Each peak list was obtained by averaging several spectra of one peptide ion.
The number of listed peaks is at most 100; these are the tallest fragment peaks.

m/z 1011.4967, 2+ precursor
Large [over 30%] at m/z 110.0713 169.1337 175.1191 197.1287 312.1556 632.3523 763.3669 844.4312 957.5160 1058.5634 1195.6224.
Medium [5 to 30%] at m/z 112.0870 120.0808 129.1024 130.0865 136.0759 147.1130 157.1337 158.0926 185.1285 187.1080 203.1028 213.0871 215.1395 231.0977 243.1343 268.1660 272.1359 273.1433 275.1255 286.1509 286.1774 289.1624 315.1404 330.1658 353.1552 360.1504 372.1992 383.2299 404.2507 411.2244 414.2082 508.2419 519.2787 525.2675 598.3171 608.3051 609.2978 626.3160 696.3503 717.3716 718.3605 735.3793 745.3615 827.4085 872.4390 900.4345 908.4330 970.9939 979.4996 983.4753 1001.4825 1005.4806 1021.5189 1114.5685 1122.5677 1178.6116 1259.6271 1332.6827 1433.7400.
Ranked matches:
1. PVDVNTHHTLPDFIM(ox)NR (almost certain)
Chemical formula: C88H136N26O27S | Calculated mass: 2020.9789 Da | Bond coverage: 12 of 16 | Species: Escherichia coli | Residues the ladder does not order: P1-V2, P11-D12, F13-M15
Ions assigned: Imm-H (110.0713); Imm-R-17 (112.0870); Imm-F (120.0808); y_1-17 (158.0926); a_2 (169.1337); y_1 (175.1191); b_2 (197.1287); int PD (213.0871); int TL (215.1395); y_2-17 (272.1359); int HH (275.1255); y_2 (289.1624); b_3 (312.1556); int NTH (353.1552); int PDF (360.1504); y_3-64 (372.1992); a_4 (383.2299); b_4 (411.2244); b_5-17 (508.2419); b_5 (525.2675); a_6 (598.3171); b_6-18 (608.3051); b_6-18 13C (609.2978); b_6 (626.3160); y_5-64 (632.3523); y_5 (696.3503); b_7-18 (745.3615); y_7-64 (844.4312); a_8 (872.4390); b_8 (900.4345); y_7 (908.4330); y_8-64 (957.5160); parent-64^2 (979.4996); b_9-18 (983.4753); b_9 (1001.4825); y_8 (1021.5189); y_9-64 (1058.5634); b_10 (1114.5685); y_9 (1122.5677); y_10-64 (1195.6224); y_10 (1259.6271); y_11-64 (1332.6827); y_12-64 (1433.7400)

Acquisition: This one is from Escherichia coli. Note that fragmentation was by HCD.